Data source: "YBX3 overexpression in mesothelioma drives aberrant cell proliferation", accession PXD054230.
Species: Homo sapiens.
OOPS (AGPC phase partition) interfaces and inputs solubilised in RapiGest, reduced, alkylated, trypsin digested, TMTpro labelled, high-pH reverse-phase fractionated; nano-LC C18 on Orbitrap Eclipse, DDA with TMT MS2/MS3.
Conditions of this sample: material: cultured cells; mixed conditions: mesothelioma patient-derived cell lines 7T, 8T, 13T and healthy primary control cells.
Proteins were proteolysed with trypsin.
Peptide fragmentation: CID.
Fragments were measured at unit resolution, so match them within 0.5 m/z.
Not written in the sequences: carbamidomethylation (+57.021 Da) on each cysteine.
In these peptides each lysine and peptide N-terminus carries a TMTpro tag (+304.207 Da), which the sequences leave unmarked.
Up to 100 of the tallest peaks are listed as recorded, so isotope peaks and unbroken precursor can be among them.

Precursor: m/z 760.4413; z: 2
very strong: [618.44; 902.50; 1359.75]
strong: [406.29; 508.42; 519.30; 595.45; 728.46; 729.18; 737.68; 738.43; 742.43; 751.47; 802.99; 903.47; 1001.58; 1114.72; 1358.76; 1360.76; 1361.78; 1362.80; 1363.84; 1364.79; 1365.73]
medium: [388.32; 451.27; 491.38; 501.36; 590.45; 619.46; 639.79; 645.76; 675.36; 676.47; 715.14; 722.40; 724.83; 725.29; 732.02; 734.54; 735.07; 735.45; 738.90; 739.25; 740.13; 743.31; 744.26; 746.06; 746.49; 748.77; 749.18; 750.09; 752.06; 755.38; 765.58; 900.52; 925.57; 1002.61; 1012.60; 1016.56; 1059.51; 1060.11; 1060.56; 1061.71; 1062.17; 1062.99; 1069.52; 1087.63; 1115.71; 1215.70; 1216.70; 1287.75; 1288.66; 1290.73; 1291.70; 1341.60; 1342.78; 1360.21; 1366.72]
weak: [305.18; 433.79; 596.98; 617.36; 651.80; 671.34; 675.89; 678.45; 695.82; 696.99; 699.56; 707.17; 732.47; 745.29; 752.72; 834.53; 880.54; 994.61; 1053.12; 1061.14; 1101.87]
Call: TLVFCSGK, probability 0.99
Elemental formula: C56[13C]14H116N12[15N]4O18S; Theoretical neutral mass: 1518.8725 Da; Error: -2.9 ppm; Share of listed intensity explained: 35%; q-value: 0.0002; Stretches of unproven order: none
Interpreted peaks: 406.29 b1, 451.27 y1, 508.42 y2, 519.30 b2, 590.45 a3, 595.45 y3, 618.44 b3, 619.46 b3 iso1, 738.43 y4-NH3, 751.47 precursor-H2O++, 755.38 y4, 765.58 b4, 902.50 y5, 903.47 y5 iso1, 925.57 b5, 994.61 b6-H2O, 1001.58 y6, 1002.61 y6 iso1, 1012.60 b6, 1069.52 b7, 1114.72 y7, 1115.71 y7 iso1